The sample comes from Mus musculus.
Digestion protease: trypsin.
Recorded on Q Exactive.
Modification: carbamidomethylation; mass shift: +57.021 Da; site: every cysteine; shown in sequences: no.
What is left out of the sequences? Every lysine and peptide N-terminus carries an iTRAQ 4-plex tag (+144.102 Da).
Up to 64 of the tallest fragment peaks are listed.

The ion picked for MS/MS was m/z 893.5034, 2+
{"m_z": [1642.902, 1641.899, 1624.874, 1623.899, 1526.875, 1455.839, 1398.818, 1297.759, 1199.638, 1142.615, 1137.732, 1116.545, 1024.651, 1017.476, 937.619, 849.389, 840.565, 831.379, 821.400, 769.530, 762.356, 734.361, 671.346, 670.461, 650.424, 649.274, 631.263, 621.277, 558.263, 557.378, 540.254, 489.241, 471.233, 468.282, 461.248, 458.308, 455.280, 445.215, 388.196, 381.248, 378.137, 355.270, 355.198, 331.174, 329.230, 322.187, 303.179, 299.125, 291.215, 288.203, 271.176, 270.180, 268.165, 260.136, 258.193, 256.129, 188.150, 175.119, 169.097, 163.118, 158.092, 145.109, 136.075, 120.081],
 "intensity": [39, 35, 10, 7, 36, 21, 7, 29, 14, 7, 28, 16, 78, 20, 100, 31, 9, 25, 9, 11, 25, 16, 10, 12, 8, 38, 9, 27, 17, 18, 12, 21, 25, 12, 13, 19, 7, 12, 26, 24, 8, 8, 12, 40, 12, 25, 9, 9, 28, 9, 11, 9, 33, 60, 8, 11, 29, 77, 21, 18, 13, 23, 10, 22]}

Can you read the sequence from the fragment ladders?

Precursor (2+) at m/z 893.5034: neutral mass 1784.992 Da.

y ions in order from the C-terminus, measured from water plus a proton (19.018):
y1 175.119: +156.101 = R
y2 288.203: +113.084 = L/I
y4 458.308: +170.105 = a mass that would fit A + V, or G + L/I
y5 557.378: +99.070 = V
y6 670.461: +113.083 = L/I
y7 769.530: +99.069 = V
y8 840.565: +71.035 = A
y9 937.619: +97.054 = P
y10 1024.651: +87.032 = S
y11 1137.732: +113.081 = L/I
y12 1297.759: +160.027 = C(+57.02)
y13 1398.818: +101.059 = T
y14 1455.839: +57.021 = G
y15 1526.875: +71.036 = A
The gap from the last y ion to the whole peptide (MH+) is 259.12, which corresponds to maybe D, after taking off the terminal +144.10

b series (read from the N-terminus; start 1.007, a proton):
b1 260.136: +259.129 = maybe D, after taking off the terminal +144.10
b2 331.174: +71.038 = A
b3 388.196: +57.022 = G
b4 489.241: +101.045 = T
b5 649.274: +160.033 = C(+57.02)
b6 762.356: +113.082 = L/I
b7 849.389: +87.033 = S
b9 1017.476: +168.087 = a mass that would fit A + P
b10 1116.545: +99.069 = V

Result: (259.129 Da)AGTCLSPAVLV(170.105 Da)LR, incomplete where a mass is shown. L stands for leucine or isoleucine, which have the same mass.

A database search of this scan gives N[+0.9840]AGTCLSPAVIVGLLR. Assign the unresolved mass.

[+144.1021]-N[+0.9840] weighs 259.129, for the gap of 259.129.
GL weighs 170.106, for the gap of 170.105.
The peptide's calculated mass is 1784.994 Da.

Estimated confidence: 0.99
Peaks accounted for: [(937.619, "y(9)"), (1024.651, "y(10)"), (175.119, "y(1)"), (260.136, "b(1)"), (331.174, "b(2)"), (649.274, "b(5)"), (1526.875, "y(15)"), (268.165, "PAV internal"), (849.389, "b(7)"), (1297.759, "y(12)"), (1137.732, "y(11)"), (621.277, "a(5)"), (388.196, "b(3)"), (831.379, "b(7)-H2O"), (762.356, "b(6)"), (471.233, "b(4)-H2O"), (381.248, "PAVI internal"), (145.109, "intact tag"), (1455.839, "y(14)"), (169.097, "PA internal"), (489.241, "b(4)"), (1017.476, "b(9)"), (458.308, "y(4)"), (557.378, "y(5)"), (734.361, "a(6)"), (1116.545, "b(10)"), (158.092, "y(1)-NH3"), (461.248, "a(4)"), (670.461, "y(6)"), (355.198, "SPAV internal"), (271.176, "y(2)-NH3"), (769.530, "y(7)"), (256.129, "SPA internal"), (840.565, "y(8)"), (288.203, "y(2)"), (270.180, "IVG internal"), (303.179, "a(2)"), (631.263, "b(5)-H2O"), (821.400, "a(7)"), (1398.818, "y(13)")]